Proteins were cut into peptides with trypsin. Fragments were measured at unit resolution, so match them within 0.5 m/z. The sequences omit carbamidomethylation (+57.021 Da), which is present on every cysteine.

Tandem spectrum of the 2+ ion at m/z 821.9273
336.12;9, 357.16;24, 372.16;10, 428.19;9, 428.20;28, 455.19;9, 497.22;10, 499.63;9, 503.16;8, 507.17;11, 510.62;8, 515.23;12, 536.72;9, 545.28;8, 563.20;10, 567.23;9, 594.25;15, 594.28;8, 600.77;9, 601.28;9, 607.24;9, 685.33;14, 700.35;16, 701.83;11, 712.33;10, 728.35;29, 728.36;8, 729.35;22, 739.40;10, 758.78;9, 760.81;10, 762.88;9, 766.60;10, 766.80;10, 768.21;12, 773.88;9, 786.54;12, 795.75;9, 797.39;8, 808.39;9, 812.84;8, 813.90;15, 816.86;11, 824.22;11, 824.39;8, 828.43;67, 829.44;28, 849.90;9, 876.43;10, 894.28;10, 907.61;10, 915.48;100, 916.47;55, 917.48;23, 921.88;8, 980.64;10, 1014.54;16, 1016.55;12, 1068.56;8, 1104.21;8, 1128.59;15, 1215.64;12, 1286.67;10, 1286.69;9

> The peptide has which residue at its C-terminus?
Arginine, written R.

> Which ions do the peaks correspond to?
545.28 → y5+
828.43 → y8+ +PSV
915.48 → y9+ +S
1014.54 → y10+ +V
1128.59 → y11+ +N
1215.64 → y12+ +S
1286.67 → y13+ +A
786.54 → y15++ +WV
357.16 → b3+ +AWV
428.20 → b4+ +A
515.23 → b5+ +S
728.35 → b7+ +NV
497.22 → b5-H2O+
797.39 → b8-H2O+
601.28 → a6+
700.35 → a7+
812.84 → precursor-H2O++
829.44 → y8+ 13C
916.47 → y9+ 13C

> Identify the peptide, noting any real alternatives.
AWVASNVSPSVAAEVR (confidence 0.99)

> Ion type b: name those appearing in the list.
b3, b4, b5 and b7.

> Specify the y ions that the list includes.
y5, y8, y9, y10, y11, y12, y13 and y15.

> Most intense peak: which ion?
The peak at m/z 915.48 is assigned to y9+, which represents the last 9 residues (SPSVAAEVR), charge 1+.